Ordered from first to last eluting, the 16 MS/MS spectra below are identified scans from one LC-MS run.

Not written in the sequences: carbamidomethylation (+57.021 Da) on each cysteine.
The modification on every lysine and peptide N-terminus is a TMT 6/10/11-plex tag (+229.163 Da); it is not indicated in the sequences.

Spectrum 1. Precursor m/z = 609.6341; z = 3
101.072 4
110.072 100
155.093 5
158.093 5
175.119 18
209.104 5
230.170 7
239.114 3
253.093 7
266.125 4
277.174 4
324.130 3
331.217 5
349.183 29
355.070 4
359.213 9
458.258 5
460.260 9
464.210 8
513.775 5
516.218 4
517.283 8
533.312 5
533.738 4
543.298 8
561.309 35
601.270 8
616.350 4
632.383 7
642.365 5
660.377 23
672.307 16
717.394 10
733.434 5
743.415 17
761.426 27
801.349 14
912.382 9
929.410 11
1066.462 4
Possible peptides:
1) ETTVTHQEAHDSSR (firm, 99%)
Monoisotopic mass: 1825.8758 Da
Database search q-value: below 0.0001
Labelled peaks:
110.072: immonium H
561.309: b3
349.183: y3
761.426: b5
660.377: b4
175.119: y1
743.415: b5-H2O
672.307: y6
801.349: y7
929.410: y8
460.260: b2
912.382: y8-NH3
359.213: b1
464.210: y4
543.298: b3-H2O
601.270: y5
253.093: internal HD
632.383: a4
230.170: tag ion
331.217: a1
513.775: b7 2+
642.365: b4-H2O
533.312: a3
733.434: a5
209.104: internal AH
158.093: y1-NH3
266.125: internal HQ
533.738: y9 2+
1066.462: y9
101.072: immonium Q
239.114: internal TH
324.130: internal AHD

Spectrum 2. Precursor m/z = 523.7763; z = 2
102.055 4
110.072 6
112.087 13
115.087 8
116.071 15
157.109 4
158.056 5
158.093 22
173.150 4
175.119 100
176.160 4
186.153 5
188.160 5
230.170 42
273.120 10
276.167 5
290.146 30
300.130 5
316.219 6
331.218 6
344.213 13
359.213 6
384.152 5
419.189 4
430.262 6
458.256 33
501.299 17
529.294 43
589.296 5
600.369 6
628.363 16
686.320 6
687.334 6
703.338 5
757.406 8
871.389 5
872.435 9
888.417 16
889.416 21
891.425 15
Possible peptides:
1) NNAVEDR (firm, 99%)
Monoisotopic mass: 1045.5355 Da
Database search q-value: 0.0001
Labelled peaks:
175.119: y1
529.294: b3
230.170: tag ion
458.256: b2
290.146: y2
158.093: y1-NH3
501.299: a3
628.363: b4
112.087: immonium R-NH3
344.213: b1
273.120: y2-NH3
872.435: b6
757.406: b5
430.262: a2
600.369: a4
316.219: a1
589.296: y5
703.338: y6
102.055: immonium E
157.109: y1-H2O
419.189: y3

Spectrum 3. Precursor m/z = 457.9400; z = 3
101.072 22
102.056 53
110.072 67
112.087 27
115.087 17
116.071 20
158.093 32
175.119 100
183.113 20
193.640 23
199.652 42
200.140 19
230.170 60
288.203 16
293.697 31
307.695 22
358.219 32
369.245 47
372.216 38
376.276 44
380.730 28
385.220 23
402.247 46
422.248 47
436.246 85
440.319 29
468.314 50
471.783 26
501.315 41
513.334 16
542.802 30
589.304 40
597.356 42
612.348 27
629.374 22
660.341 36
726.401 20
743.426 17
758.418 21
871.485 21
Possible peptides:
1) RVEEQVNLR (good, 90%)
Monoisotopic mass: 1370.7833 Da
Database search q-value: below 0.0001
Labelled peaks:
175.119: y1
436.246: b5 2+
230.170: tag ion
102.056: immonium E
468.314: b2-NH3
402.247: y3
597.356: b3-NH3
501.315: y4
372.216: b4 2+
158.093: y1-NH3
542.802: b7 2+
112.087: immonium R-NH3
612.348: y5-NH3
193.640: b1 2+
385.220: y3-NH3
307.695: b3 2+
101.072: immonium Q
629.374: y5
871.485: b5
758.418: y6
726.401: b4-NH3
743.426: b4
288.203: y2

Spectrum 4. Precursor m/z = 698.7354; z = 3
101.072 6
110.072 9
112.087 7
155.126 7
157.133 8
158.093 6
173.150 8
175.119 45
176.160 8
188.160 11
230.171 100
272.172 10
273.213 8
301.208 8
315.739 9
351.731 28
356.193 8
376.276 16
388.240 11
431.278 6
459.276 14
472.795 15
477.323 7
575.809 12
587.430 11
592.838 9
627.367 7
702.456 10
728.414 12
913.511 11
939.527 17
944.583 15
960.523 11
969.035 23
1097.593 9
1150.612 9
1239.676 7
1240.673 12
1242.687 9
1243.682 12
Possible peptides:
1) KLEDECSELKR (good, 90%)
Monoisotopic mass: 2093.1759 Da
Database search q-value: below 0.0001
Labelled peaks:
230.171: tag ion
175.119: y1
944.583: b4
472.795: b4 2+
575.809: y7 2+
587.430: b1
1150.612: y7
112.087: immonium R-NH3
158.093: y1-NH3

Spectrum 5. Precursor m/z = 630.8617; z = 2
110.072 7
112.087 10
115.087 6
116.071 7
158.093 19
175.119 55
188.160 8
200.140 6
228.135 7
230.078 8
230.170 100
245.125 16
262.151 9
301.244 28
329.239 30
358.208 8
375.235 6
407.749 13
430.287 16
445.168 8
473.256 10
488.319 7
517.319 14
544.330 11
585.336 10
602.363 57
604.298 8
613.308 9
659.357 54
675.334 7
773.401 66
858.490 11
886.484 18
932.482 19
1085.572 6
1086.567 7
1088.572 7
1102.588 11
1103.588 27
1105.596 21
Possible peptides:
1) VTNDNLLSR (firm, 99%)
Monoisotopic mass: 1259.7037 Da
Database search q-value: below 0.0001
Labelled peaks:
230.170: tag ion
773.401: b5
602.363: y5
175.119: y1
659.357: b4
329.239: b1
301.244: a1
932.482: y8
158.093: y1-NH3
886.484: b6
430.287: b2
245.125: y2-NH3
858.490: a6
544.330: b3
112.087: immonium R-NH3
585.336: y5-NH3
262.151: y2
230.078: internal ND
445.168: internal TNDN
358.208: y3-NH3
228.135: internal NL
488.319: y4
375.235: y3
200.140: internal NL-CO

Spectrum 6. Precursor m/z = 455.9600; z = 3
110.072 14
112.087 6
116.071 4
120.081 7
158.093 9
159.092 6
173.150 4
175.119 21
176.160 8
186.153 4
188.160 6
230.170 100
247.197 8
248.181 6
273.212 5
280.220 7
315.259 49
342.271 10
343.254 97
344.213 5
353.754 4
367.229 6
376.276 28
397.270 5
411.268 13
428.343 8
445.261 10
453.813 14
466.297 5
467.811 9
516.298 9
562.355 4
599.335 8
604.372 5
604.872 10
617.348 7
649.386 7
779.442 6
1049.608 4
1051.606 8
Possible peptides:
1) KFSIVGTR (good, 90%)
Monoisotopic mass: 1364.8546 Da
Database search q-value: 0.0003
Labelled peaks:
230.170: tag ion
175.119: y1
411.268: b3 2+
158.093: y1-NH3
467.811: b4 2+
120.081: immonium F
112.087: immonium R-NH3
779.442: y7

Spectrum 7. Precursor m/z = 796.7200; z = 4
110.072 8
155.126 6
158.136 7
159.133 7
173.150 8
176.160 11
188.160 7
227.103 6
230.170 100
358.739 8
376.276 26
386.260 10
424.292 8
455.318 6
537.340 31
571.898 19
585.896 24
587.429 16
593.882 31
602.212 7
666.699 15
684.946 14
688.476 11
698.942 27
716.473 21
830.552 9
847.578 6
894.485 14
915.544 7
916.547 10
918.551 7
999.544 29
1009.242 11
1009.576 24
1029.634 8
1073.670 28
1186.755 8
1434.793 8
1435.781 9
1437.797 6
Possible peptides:
1) KEPKPEPMEEDLPENKK (firm, 99%)
Monoisotopic mass: 3182.8235 Da
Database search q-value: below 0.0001
Labelled peaks:
230.170: tag ion
537.340: y5 2+
593.882: y6 2+
999.544: b11 2+
1073.670: y5
698.942: b6 2+
376.276: y1
585.896: b4 2+
716.473: b2
587.429: b1
666.699: b11 3+
894.485: y11 2+
688.476: a2
830.552: y3-NH3
424.292: y3 2+
1186.755: y6
358.739: b2 2+
602.212: internal PMEED
847.578: y3
455.318: internal PK
227.103: internal EP

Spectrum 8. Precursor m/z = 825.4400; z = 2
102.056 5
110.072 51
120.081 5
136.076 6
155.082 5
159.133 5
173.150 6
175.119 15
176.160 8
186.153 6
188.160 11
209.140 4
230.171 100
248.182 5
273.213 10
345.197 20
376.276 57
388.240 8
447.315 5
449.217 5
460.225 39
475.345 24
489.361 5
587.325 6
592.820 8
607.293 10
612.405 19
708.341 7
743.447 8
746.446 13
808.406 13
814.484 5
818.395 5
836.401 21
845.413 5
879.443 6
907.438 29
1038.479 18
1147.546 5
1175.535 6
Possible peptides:
1) DDFTQAMHVK (firm, 99%)
Monoisotopic mass: 1648.8649 Da
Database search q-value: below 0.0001
Labelled peaks:
230.171: tag ion
376.276: y1
110.072: immonium H
460.225: b2
907.438: b6
475.345: y2
836.401: b5
345.197: b1
612.405: y3
1038.479: b7
808.406: a5
607.293: b3
743.447: y4
708.341: b4
1175.535: b8
587.325: y8-NH3 2+
879.443: a6
120.081: immonium F
814.484: y5
1147.546: a8
818.395: b5-H2O

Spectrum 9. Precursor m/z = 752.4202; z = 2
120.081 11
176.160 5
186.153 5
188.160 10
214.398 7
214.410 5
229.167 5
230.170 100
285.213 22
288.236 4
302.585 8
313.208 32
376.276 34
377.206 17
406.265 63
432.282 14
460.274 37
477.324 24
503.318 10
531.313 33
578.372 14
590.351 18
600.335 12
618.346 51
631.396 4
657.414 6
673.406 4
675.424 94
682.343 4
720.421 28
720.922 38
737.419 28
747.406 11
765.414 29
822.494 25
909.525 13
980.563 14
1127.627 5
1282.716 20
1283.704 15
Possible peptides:
1) M[+15.9949]FASFPTTK (firm, 99%)
Monoisotopic mass: 1502.8209 Da
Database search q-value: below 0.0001
Labelled peaks:
230.170: tag ion
675.424: y4
618.346: b4-CH4SO
720.922: p-CH4SO 2+ 13C
460.274: b2-CH4SO
376.276: y1
531.313: b3-CH4SO
765.414: b5-CH4SO
720.421: p-CH4SO 2+
822.494: y5
477.324: y2
377.206: b1
980.563: y7
578.372: y3
909.525: y6
120.081: immonium F
657.414: y4-H2O
1127.627: y8
682.343: b4

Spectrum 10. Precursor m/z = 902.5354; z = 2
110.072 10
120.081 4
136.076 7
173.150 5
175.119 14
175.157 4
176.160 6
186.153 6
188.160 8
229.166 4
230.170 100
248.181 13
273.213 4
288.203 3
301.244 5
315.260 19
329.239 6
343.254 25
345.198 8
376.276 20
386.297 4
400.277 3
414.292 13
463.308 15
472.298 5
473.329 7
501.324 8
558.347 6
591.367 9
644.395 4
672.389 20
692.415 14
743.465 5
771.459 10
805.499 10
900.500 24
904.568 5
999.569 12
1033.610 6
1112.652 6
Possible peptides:
1) LASGNVEVLTQSK (firm, 99%)
Monoisotopic mass: 1803.0508 Da
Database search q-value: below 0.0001
Labelled peaks:
230.170: tag ion
343.254: b1
900.500: b7
376.276: y1
672.389: b5
315.260: a1
463.308: y2
692.415: y4
414.292: b2
999.569: b8
771.459: b6
805.499: y5
591.367: y3
501.324: b3
473.329: a3
1112.652: b9
558.347: b4
1033.610: y7
904.568: y6
743.465: a6
644.395: a5
386.297: a2

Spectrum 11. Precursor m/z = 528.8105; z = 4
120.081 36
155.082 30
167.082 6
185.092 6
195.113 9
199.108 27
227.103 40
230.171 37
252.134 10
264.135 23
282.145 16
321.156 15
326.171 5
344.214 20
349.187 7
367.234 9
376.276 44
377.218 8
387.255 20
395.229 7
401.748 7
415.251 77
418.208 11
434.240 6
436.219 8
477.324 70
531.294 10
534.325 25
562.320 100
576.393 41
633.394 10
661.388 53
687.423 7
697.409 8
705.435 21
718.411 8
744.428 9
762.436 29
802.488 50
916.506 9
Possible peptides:
1) NAFVTPGPPSIPEVTK (firm, 99%)
Monoisotopic mass: 2111.2032 Da
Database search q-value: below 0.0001
Labelled peaks:
562.320: b3
415.251: b2
477.324: y2
661.388: b4
802.488: y5
376.276: y1
576.393: y3
227.103: internal PE
230.171: tag ion
120.081: immonium F
155.082: internal PG
762.436: b5
199.108: internal TP
534.325: a3
264.135: internal PPS-H2O
705.435: y4
344.214: b1
387.255: a2
282.145: internal PPS
633.394: a4
252.134: internal PGP
916.506: b7
744.428: b5-H2O
195.113: internal PP
436.219: internal PGPPS
349.187: internal PGPP
687.423: y4-H2O
401.748: y5 2+
395.229: internal PPSI
185.092: internal PS
167.082: internal PS-H2O
326.171: internal PEV

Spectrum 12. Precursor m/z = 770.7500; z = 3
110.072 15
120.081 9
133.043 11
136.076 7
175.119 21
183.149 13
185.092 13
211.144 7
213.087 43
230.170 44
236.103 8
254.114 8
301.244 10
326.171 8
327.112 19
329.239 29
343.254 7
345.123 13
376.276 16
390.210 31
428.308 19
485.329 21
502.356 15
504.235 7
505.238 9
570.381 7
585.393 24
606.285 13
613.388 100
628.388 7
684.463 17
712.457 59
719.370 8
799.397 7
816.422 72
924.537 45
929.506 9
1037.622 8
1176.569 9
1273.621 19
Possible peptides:
1) VVGQVPDLPSCLPLTDNTR (firm, 99%)
Monoisotopic mass: 2309.2252 Da
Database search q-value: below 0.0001
Labelled peaks:
613.388: b4
816.422: y7
712.457: b5
924.537: b7
230.170: tag ion
213.087: internal PD
390.210: y3
329.239: b1
585.393: a4
485.329: b3
175.119: y1
428.308: b2
1273.621: y11
327.112: internal PSC-H2O
684.463: a5
606.285: y5
185.092: internal PS
183.149: internal LP-CO
345.123: internal PSC
133.043: immonium C(cam)
301.244: a1
929.506: y8
505.238: y4
1176.569: y10
1037.622: b8
326.171: internal PDL
719.370: y6
211.144: internal LP
799.397: y7-NH3

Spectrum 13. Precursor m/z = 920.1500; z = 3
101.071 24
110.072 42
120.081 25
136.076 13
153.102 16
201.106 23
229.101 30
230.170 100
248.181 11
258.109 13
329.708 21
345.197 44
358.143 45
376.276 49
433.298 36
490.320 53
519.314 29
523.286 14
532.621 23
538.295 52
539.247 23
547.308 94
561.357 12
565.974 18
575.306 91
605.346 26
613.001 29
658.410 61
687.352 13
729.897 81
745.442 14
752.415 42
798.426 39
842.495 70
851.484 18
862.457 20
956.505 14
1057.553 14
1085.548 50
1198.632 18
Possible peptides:
1) GPYPPSQEIPMEVFDPSPQGK (firm, 99%)
Monoisotopic mass: 2757.4089 Da
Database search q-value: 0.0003
Labelled peaks:
230.170: tag ion
547.308: b3
842.495: y6
658.410: y4
1085.548: b8
376.276: y1
358.143: internal PME
433.298: y2
519.314: a3
120.081: immonium F
101.071: immonium Q
539.247: internal PPSQE
329.708: y4 2+
1198.632: b9
745.442: y5
1057.553: a8
956.505: b7
136.076: immonium Y
561.357: y3

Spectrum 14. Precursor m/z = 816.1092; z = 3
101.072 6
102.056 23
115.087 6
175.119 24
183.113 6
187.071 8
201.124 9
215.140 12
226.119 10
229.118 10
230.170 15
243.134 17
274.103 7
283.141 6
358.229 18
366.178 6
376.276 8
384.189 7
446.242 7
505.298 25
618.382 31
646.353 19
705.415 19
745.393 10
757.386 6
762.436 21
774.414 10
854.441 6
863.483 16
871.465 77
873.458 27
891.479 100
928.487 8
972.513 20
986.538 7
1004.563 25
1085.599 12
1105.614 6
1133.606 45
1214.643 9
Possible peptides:
1) QFLSGELEVELTPQGTLAER (firm, 99%)
Monoisotopic mass: 2445.2954 Da
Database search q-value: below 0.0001
Labelled peaks:
891.479: b6
871.465: y8
1133.606: b8
618.382: b3
1004.563: b7
505.298: b2
175.119: y1
102.056: immonium E
762.436: b5
972.513: y9
705.415: b4
646.353: y6
358.229: b1
243.134: internal EL
863.483: a6
230.170: tag ion
215.140: internal LT
1085.599: y10
229.118: internal EV
774.414: y7
226.119: internal PQ
1214.643: y11
201.124: internal LS
187.071: internal GE
384.189: internal TPQG
274.103: internal SGE
854.441: y8-NH3
283.141: internal PQG
183.113: internal LS-H2O
101.072: immonium Q
1105.614: a8
757.386: y7-NH3

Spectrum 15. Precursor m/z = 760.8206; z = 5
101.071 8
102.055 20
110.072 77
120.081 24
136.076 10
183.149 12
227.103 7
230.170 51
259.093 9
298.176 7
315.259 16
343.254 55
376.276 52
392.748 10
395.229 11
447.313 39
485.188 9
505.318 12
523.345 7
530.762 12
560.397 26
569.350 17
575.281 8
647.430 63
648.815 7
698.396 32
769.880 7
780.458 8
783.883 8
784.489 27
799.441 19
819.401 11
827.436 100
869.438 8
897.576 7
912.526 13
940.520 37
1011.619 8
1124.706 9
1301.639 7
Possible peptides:
1) IPEEELPPISPEHSVEEVHQAVLNLHSIAK (good, 90%)
Monoisotopic mass: 3799.0562 Da
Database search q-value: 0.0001
Labelled peaks:
827.436: b5
110.072: immonium H
647.430: y4
343.254: b1
376.276: y1
230.170: tag ion
447.313: y2
940.520: b6
698.396: b4
784.489: y5
560.397: y3
102.055: immonium E
799.441: a5
569.350: b3
315.259: a1
912.526: a6
395.229: internal PPIS
392.748: y5 2+
259.093: internal EE
485.188: internal PEEE
1124.706: y8
780.458: y12 2+
1011.619: y7
101.071: immonium Q
227.103: internal PE
897.576: y6
298.176: internal PIS

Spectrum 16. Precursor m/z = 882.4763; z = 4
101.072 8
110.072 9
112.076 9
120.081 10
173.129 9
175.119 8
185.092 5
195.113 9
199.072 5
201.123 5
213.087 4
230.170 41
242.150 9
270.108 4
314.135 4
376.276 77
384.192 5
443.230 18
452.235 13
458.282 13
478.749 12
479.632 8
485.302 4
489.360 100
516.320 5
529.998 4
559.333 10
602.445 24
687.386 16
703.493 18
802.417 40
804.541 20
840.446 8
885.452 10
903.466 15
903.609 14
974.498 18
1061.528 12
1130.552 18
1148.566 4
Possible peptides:
1) LDTQDTASSLQSDSTTETIAESIVTTILK (firm, 99%)
Monoisotopic mass: 3525.8555 Da
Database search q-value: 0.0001
Labelled peaks:
489.360: y2
376.276: y1
230.170: tag ion
802.417: b5
602.445: y3
804.541: y5
974.498: b7
1130.552: b9-H2O
703.493: y4
687.386: b4
903.466: b6
903.609: y6
458.282: b2
1061.528: b8
559.333: b3
885.452: b6-H2O
173.129: internal SL-CO
242.150: internal LQ
101.072: immonium Q
201.123: internal SL
1148.566: b9

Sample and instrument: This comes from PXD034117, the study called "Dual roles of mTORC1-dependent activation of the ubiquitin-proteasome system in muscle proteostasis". The sample is from Mus musculus. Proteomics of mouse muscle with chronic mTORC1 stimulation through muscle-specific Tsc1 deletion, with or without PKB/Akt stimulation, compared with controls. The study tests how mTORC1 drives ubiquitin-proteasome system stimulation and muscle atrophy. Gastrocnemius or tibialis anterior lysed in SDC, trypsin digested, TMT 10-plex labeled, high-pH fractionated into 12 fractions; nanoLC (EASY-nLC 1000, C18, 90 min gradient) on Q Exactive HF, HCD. Sample details: material: skeletal muscle. Proteolysis: trypsin. MS/MS acquired on Q Exactive HF.